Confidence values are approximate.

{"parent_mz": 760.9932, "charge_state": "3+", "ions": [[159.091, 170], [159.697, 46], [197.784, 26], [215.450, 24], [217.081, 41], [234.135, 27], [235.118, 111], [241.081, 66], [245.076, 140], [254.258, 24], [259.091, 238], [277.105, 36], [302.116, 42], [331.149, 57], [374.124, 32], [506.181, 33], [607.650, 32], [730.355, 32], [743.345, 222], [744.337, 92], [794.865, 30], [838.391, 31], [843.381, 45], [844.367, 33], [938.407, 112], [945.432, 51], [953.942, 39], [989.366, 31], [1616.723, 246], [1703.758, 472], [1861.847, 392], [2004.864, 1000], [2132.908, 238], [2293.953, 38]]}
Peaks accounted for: 277.105 = y2 +EE | 744.337 = b13²⁺ | 1616.723 = b14 +E | 1703.758 = b15 +S | 945.432 = b16²⁺ +W | 2004.864 = b17 +D | 259.091 = y2-H2O | 374.124 = y3-H2O | 843.381 = b15-H2O²⁺ | 217.081 = int SE | 245.076 = int DE | 302.116 = int WD | 159.091 = immonium W
Plausible peptides:
1) GSEEYRAPRPQSEESWDEE [60%]
Precursor neutral mass: 2279.958 Da

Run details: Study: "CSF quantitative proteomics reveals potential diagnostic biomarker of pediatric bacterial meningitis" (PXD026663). The material is from Homo sapiens. Sample conditions: material: cerebrospinal fluid. Peptides were generated by digestion with trypsin. MS/MS acquired on Q Exactive. Peaks come from MaxQuant's processed lists, in which most multiply charged fragments are given as 1+.